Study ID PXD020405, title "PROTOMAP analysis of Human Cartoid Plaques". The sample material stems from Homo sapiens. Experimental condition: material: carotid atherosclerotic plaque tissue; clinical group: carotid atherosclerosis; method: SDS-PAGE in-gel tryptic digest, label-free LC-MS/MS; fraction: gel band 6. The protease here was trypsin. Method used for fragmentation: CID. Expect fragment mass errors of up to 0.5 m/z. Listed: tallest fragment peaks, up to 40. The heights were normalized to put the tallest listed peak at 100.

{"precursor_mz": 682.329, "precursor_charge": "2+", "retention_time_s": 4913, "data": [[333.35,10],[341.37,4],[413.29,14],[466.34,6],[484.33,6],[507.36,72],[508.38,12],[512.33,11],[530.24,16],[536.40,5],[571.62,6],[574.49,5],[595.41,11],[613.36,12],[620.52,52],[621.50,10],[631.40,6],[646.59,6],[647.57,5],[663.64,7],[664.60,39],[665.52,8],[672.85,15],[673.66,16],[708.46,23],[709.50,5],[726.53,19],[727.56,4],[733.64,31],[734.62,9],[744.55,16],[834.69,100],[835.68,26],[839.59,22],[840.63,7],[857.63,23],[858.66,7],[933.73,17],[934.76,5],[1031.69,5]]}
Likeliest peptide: EGDEVTLIC(+71.04)SAR (prob. 90%)
Chemical formula: C55H94N16O22S
Backbone bonds with an ion: 6 of 11
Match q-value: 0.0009
From protein: Basal cell adhesion molecule (BCAM, P50895)
Position in protein: 465-476
Order not fixed by the main ion series: E1-E4, S10-R12
Annotation:
y_3	333.35
y_4	507.36
y_5	620.52
y_6	733.64
y_7	834.69
y_8	933.73
b_6	631.40
b_7	744.55
b_8	857.63
b_9	1031.69
b_4-H2O	413.29
b_5-H2O	512.33
b_6-H2O	613.36
b_7-H2O	726.53
b_8-H2O	839.59
precursor-H2O++	673.66
y_4 isotope	508.38
y_5 isotope	621.50
b_7-H2O isotope	727.56
y_6 isotope	734.62
y_7 isotope	835.68
b_8 isotope	858.66
y_8 isotope	934.76